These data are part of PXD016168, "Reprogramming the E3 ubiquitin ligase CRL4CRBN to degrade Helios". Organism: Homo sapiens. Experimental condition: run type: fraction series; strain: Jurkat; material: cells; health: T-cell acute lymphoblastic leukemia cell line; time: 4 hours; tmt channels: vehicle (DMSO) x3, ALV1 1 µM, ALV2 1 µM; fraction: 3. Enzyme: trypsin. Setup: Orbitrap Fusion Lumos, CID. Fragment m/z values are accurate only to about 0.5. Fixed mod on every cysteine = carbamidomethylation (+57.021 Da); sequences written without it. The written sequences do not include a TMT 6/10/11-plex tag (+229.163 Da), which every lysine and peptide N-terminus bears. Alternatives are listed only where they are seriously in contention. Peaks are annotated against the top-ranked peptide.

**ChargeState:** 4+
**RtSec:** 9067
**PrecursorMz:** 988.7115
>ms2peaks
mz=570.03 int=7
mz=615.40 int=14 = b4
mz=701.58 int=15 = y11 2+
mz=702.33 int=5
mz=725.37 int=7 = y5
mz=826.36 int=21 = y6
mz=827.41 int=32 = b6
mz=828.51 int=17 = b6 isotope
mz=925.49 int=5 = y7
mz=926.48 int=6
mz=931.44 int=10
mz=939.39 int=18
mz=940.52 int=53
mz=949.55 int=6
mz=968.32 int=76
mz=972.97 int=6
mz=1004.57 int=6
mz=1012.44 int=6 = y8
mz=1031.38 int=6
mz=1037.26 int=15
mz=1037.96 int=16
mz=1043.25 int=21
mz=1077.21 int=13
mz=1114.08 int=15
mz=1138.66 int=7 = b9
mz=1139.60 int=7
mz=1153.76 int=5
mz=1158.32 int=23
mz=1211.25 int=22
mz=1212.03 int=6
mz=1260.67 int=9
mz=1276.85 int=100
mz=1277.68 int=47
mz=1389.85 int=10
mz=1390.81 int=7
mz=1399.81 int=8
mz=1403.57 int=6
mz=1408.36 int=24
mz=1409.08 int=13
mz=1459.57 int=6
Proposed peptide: SANIPDPLTPSESTQELHASDMPEYSVTNEFCR (very likely)
Molecular formula: C165[13C]4H260N43[15N]O61S2 | Explained intensity: 18% | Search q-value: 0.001 | Protein: Dedicator of cytokinesis protein 10 (DOCK10, Q96BY6) | Location: 1117-1149 | Protein's organism: Homo sapiens | Measured neutral mass: 3950.817 Da